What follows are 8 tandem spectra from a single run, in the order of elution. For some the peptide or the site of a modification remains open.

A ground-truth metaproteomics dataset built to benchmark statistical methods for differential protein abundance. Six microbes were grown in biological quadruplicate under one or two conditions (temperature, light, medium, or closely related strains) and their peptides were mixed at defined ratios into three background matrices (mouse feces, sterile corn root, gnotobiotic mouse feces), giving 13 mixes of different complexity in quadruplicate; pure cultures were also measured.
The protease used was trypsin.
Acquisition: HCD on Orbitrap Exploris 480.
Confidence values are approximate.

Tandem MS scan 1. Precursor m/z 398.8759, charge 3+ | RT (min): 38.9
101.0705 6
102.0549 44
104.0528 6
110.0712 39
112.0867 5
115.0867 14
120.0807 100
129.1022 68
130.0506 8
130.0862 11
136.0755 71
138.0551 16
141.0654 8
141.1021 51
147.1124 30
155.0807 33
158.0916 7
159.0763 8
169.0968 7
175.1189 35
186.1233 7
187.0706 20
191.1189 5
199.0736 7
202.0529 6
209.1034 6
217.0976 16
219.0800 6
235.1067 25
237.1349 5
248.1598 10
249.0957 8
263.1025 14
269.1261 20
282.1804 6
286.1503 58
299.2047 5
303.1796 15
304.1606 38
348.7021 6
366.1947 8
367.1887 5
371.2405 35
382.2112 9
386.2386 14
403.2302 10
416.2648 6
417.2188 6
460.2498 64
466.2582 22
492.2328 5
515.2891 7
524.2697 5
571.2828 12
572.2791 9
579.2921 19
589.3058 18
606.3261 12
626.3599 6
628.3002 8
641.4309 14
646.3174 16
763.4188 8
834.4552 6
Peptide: K(cam)ISYGEGVER
P(correct): 75%
Measured neutral mass: 1193.606 Da
Explained peaks:
y1	175.1189
y2	304.1606
y3	403.2302
y4	460.2498
y5	589.3058
y6	646.3174
b2	299.2047
b3	386.2386
b5	606.3261
y1-17	158.0916
y2-18	286.1503
y5-18	571.2828
y6-18	628.3002
b2-17	282.1804
b2-18^2+	141.1021
imm E	102.0549
imm R-17	112.0867
imm Y	136.0755

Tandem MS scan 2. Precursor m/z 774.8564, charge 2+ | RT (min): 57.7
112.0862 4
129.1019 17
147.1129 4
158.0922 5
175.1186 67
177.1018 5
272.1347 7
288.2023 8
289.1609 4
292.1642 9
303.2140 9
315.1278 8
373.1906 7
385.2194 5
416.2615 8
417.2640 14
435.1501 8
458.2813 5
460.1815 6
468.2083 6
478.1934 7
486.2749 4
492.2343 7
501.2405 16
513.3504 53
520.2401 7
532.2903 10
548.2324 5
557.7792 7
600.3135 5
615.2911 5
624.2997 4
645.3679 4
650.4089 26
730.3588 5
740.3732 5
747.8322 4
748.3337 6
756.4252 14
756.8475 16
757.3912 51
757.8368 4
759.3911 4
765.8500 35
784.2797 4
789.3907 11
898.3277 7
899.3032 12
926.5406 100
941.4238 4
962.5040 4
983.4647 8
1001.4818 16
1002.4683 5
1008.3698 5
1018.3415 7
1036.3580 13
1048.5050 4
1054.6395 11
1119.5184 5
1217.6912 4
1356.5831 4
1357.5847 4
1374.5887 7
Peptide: GFDDLPDDHPLKR + an aluminium ion in place of three protons (+23.958 Da) (site open)
P(correct): 90%
Measured neutral mass: 1547.698 Da
Explained peaks:
y1	175.1186
y2	303.2140
y4	513.3504
y5	650.4089
y8	1001.4818
y8^2+	501.2405
y9^2+	557.7792
y10^2+	615.2911
b4	435.1501
b5	548.2324
b7	784.2797
b8	899.3032
b9	1036.3580
b12	1374.5887
y1-17	158.0922
y8-18	983.4647
y8-18^2+	492.2343
b9-18	1018.3415
b12-18	1356.5831
a2	177.1018
a5	520.2401
a9	1008.3698
precursor-18^2+	765.8500
imm R-17	112.0862
b12-18 isotope	1357.5847

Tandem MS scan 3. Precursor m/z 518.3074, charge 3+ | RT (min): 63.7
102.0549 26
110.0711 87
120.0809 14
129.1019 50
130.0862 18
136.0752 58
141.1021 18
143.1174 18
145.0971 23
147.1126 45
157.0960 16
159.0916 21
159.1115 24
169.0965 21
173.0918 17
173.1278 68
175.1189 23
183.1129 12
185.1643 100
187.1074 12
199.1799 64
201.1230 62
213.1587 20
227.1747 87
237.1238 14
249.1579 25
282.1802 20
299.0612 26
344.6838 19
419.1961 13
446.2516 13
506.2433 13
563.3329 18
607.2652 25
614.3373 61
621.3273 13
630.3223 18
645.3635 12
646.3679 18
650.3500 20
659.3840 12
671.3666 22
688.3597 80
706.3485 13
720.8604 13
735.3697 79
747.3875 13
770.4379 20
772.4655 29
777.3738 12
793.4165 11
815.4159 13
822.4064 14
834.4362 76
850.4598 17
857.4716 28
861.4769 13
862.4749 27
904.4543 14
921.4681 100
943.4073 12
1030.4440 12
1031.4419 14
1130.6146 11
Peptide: LLVPAGTEGVK(cam)VNAK
P(correct): 35%
Measured neutral mass: 1551.900 Da
Explained peaks:
y1	147.1126
y7	772.4655
y11	1130.6146
y12^2+	614.3373
b2	227.1747
y1-18	129.1019
y1-17	130.0862
y2-17	201.1230
b13-18^2+	659.3840
a2	199.1799
imm E	102.0549

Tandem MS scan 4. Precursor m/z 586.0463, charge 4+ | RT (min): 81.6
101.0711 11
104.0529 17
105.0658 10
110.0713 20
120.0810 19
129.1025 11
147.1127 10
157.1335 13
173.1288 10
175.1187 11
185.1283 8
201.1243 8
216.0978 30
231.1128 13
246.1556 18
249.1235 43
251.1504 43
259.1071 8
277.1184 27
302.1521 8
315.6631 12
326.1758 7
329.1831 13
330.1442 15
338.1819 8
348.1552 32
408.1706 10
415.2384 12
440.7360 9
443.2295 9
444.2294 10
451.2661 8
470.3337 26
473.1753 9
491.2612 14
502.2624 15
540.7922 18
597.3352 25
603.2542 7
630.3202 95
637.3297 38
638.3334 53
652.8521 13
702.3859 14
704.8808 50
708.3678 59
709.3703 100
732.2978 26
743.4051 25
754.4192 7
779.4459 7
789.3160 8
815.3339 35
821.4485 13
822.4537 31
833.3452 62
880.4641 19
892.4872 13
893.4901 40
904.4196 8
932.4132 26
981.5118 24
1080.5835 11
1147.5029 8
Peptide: MAREDETVSQIVTHLPTGEAR via the M+1 peak
P(correct): 98%
Modified residues: none; Calculated monoisotopic mass: 2339.1540 Da; Bonds covered: 12 of 20; Measured neutral mass: 2340.156 Da (M+1 peak)
Explained peaks:
y1	175.1187
y2	246.1556
y6	630.3202
y6^2+	315.6631
y7	743.4051
y8	880.4641
y8^2+	440.7360
y9	981.5118
y9^2+	491.2612
y10	1080.5835
y10^2+	540.7922
y11^2+	597.3352
y13^2+	704.8808
y14^2+	754.4192
b5	603.2542
b6	732.2978
b7	833.3452
b8	932.4132
b10	1147.5029
y12-17^2+	652.8521
b7-18	815.3339
b7-18^2+	408.1706
a8	904.4196
int(TV-28)	173.1288
int(TV)	201.1243
int(SQ)	216.0978
int(HL)	251.1504
int(SQI)	329.1831
int(VTH)	338.1819
int(IVTH)	451.2661
imm Q	101.0711
imm M	104.0529
imm H	110.0713

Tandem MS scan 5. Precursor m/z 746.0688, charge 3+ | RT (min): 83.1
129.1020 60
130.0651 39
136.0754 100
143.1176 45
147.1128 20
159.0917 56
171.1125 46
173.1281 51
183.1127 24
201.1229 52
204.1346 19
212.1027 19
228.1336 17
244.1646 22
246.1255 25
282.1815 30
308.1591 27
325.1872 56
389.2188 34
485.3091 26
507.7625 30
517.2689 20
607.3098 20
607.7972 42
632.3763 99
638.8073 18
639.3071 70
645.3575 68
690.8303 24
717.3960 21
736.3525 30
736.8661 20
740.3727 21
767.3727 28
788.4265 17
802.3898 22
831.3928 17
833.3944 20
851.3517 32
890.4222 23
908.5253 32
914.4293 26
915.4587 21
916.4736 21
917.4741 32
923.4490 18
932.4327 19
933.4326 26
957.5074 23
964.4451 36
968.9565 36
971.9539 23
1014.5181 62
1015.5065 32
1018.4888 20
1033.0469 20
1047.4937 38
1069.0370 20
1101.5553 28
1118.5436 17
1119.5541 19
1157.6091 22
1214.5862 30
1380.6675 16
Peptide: VAGAETKAELEDLYLPYKPK via the M+1 peak
P(correct): 90%
Modified residues: none; Calculated monoisotopic mass: 2234.1835 Da; Bonds covered: 7 of 19; Measured neutral mass: 2235.185 Da (M+1 peak)
Explained peaks:
y1	147.1128
y2	244.1646
y5	632.3763
y7	908.5253
y18^2+	1033.0469
b2	171.1125
b3	228.1336
b12	1214.5862
b12^2+	607.7972
y1-18	129.1020
b14-18^2+	736.8661
a2	143.1176
int(PYK)	389.2188
imm Y	136.0754

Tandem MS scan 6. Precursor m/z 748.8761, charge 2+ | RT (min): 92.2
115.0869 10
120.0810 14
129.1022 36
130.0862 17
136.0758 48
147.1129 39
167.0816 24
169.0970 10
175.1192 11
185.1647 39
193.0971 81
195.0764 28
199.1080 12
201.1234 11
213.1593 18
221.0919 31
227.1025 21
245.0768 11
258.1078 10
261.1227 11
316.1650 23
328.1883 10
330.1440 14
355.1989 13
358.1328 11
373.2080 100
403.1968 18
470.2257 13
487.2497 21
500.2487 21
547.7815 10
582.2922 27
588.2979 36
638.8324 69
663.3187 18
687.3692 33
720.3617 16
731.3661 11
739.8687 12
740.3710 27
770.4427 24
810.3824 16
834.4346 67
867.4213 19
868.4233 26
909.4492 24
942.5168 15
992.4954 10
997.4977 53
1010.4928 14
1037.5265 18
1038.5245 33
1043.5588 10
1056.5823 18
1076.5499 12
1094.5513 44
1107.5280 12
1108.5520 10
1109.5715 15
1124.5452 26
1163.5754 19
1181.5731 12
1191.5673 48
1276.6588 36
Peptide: GYLS(-h2o)PYFVTNPEK
P(correct): 85%
Modified residues: dehydration on S4; Calculated monoisotopic mass: 1495.7347 Da; Bonds covered: 11 of 12; Measured neutral mass: 1495.738 Da
Explained peaks:
y1	147.1129
y3	373.2080
y4	487.2497
y5	588.2979
y6	687.3692
y7	834.4346
y8	997.4977
y9	1094.5513
y9^2+	547.7815
y10	1163.5754
y10^2+	582.2922
y11	1276.6588
y11^2+	638.8324
y12^2+	720.3617
b2	221.0919
b4	403.1968
b5	500.2487
b6	663.3187
b7	810.3824
b8	909.4492
b9	1010.4928
b10	1124.5452
y1-18	129.1022
y1-17	130.0862
y3-18	355.1989
y4-17	470.2257
y9-18	1076.5499
b3-18	316.1650
b9-18	992.4954
a2	193.0971
precursor-18^2+	739.8687
int(S(-h2o)P)	167.0816
int(PE-28)	199.1080
int(VT)	201.1234
int(PE)	227.1025
int(PY)	261.1227
int(S(-h2o)PY)	330.1440
imm F	120.0810
imm Y	136.0758

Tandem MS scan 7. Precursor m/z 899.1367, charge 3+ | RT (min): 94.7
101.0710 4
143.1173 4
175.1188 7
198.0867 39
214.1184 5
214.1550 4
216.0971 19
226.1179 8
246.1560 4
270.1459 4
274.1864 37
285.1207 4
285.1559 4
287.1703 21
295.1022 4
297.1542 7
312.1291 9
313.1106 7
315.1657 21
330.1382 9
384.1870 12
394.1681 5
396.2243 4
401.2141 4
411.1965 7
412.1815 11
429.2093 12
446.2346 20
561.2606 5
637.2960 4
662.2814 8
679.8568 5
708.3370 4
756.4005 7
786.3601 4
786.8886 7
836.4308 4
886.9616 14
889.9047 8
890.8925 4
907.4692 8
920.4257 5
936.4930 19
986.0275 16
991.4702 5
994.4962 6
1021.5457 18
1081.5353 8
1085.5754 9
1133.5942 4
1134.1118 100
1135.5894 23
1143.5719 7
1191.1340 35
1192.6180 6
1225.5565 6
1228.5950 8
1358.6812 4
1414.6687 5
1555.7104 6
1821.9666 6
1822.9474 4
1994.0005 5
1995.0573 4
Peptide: GSAVNPQAVVTVVDRPSSGITVN(deam)GDVR
P(correct): 99%
Modified residues: deamidation on N23; Calculated monoisotopic mass: 2694.3937 Da; Bonds covered: 14 of 26; Measured neutral mass: 2694.388 Da
Explained peaks:
y1	175.1188
y2	274.1864
y4	446.2346
y5	561.2606
y13^2+	679.8568
y16^2+	836.4308
y17^2+	886.9616
y18^2+	936.4930
y19^2+	986.0275
y20^2+	1021.5457
y21^2+	1085.5754
y22^2+	1134.1118
y23^2+	1191.1340
b3	216.0971
b4	315.1657
b5	429.2093
b3-18	198.0867
b4-18	297.1542
b5-18	411.1965
b5-17	412.1815
b7-17	637.2960
b8-17	708.3370
a4	287.1703
a5	401.2141
int(VN)	214.1184
int(PQ)	226.1179
int(AVN)	285.1559
int(PQAV)	396.2243
imm Q	101.0710

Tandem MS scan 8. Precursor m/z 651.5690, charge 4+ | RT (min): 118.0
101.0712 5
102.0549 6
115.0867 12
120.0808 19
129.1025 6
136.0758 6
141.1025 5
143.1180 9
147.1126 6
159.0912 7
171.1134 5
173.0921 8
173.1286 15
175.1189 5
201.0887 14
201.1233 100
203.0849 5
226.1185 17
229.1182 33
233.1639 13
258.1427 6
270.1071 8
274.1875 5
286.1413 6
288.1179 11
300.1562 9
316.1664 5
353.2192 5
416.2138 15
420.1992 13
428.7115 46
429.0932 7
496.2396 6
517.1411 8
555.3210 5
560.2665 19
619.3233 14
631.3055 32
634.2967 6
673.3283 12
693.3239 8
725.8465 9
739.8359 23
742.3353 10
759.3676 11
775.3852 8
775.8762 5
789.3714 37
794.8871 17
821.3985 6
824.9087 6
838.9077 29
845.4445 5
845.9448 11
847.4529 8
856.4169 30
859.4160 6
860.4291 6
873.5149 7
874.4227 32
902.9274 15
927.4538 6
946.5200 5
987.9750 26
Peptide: DIAESIGLSEPSGALVVAPQAGSPGDK and a calcium ion in place of two protons (+37.947 Da), position not fixed by the fragments
P(correct): 40%
Measured neutral mass: 2602.247 Da
Explained peaks:
y1	147.1126
y4	416.2138
y6	560.2665
y7	631.3055
y8	759.3676
y9	856.4169
y9^2+	428.7115
y10	927.4538
y18^2+	859.4160
y19^2+	902.9274
y21^2+	987.9750
b2	229.1182
b3	300.1562
y1-18	129.1025
y8-17	742.3353
y9-17^2+	420.1992
a2	201.1233
int(IG-28)	143.1180
int(IG)	171.1134
int(AE-28)	173.0921
int(AE)	201.0887
int(PQ)	226.1185
int(SIG)	258.1427
int(PGD)	270.1071
int(AES)	288.1179
imm Q	101.0712
imm E	102.0549